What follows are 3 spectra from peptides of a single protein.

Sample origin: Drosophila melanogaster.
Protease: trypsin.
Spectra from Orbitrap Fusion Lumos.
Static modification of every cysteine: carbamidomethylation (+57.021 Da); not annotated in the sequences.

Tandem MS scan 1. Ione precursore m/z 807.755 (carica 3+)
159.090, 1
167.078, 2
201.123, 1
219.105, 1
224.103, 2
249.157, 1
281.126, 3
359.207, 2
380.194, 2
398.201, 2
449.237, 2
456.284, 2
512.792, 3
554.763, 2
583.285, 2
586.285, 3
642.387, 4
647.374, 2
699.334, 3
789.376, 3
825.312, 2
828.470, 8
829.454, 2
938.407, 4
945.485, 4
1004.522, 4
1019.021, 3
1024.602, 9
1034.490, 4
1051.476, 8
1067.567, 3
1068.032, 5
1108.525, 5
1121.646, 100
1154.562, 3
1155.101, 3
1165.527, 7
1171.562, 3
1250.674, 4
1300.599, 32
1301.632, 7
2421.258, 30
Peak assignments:
ion	m/z
imm. W	159.090
b2	201.123
y4	456.284
y9²⁺	512.792
b10²⁺	586.285
y6	642.387
b12²⁺	699.334
y7	828.470
y16²⁺	945.485
b18²⁺	1019.021
y9	1024.602
b9	1034.490
y18²⁺	1067.567
y10	1121.646
y20²⁺	1154.562
b10	1171.562
y11	1250.674
b11	1300.599
Plausible peptides:
#1 LSSPFHAFFHEPPVWSVALPR, probability 99%

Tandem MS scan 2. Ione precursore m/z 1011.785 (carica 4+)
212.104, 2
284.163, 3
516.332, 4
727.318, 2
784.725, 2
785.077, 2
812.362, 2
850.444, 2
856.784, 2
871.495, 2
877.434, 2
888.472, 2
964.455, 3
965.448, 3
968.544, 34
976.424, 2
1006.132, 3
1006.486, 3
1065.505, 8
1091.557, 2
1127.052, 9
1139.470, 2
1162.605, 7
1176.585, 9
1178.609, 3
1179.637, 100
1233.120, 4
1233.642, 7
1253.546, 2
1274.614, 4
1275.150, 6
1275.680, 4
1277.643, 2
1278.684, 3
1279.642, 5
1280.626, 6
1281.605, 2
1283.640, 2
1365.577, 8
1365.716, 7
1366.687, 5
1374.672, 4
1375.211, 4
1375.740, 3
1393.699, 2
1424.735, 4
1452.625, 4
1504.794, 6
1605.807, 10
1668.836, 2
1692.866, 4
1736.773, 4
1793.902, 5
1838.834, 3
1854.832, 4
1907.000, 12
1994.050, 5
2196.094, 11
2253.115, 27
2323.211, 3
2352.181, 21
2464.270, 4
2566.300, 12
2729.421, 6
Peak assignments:
ion	m/z
int. PN	212.104
int. SVP	284.163
b4	516.332
b22³⁺	784.725
y8	871.495
y9	968.544
b9	1091.557
b21²⁺	1127.052
b10	1162.605
b22²⁺	1176.585
y11	1179.637
b23²⁺	1233.120
b24-NH3²⁺	1275.150
y12	1278.684
b24²⁺	1283.640
y13	1365.716
b26-NH3²⁺	1375.211
y27-NH3²⁺	1375.740
b27-NH3²⁺	1424.735
b13	1504.794
b14	1605.807
b15	1692.866
b16	1793.902
b17	1907.000
b18	1994.050
b20	2196.094
b21	2253.115
b22	2352.181
b24	2566.300
Plausible peptides:
#1 RFVLPEGYEADKVTSTLSSDGVLTISVPNPPGVQETLK, probability 99%
Probable co-eluting peptide: TPQNSADCTYNLSSTLTLTSTQYNSHK [z=3] - y8 964.455, y9 1065.505, b12 1365.577, b17 1854.832

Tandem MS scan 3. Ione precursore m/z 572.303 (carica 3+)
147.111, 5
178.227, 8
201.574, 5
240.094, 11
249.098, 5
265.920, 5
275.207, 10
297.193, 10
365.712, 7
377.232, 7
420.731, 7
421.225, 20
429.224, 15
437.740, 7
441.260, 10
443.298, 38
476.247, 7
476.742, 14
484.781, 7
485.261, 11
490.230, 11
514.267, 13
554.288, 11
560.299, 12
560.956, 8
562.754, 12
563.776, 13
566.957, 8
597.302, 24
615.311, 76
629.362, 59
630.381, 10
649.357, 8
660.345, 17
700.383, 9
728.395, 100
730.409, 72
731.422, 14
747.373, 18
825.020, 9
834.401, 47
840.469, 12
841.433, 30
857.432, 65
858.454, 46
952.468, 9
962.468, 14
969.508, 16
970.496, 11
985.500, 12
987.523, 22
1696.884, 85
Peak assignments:
ion	m/z
y1	147.111
y2	275.207
int. PAK	297.193
y7²⁺	365.712
y8-H2O²⁺	420.731
y8-NH3²⁺	421.225
b7²⁺	429.224
y4	443.298
y9-H2O²⁺	485.261
b4	514.267
b10-NH3²⁺	563.776
b5-H2O	597.302
b5	615.311
y6	629.362
b6	728.395
y7	730.409
y8-H2O	840.469
y8-NH3	841.433
b7	857.432
y8	858.454
y9-H2O	969.508
y9-NH3	970.496
b8	985.500
y9	987.523
Plausible peptides:
#1 EREVTIEQTGEPAKK, probability 99%

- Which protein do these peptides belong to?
  Heat shock protein 22 (Hsp22, P02515).

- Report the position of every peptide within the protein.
  LSSPFHAFFHEPPVWSVALPR (20-40), RFVLPEGYEADKVTSTLSSDGVLTISVPNPPGVQETLK (110-147), EREVTIEQTGEPAKK (148-162).

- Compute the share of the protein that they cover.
  Of 174 residues, they cover 74 (43%).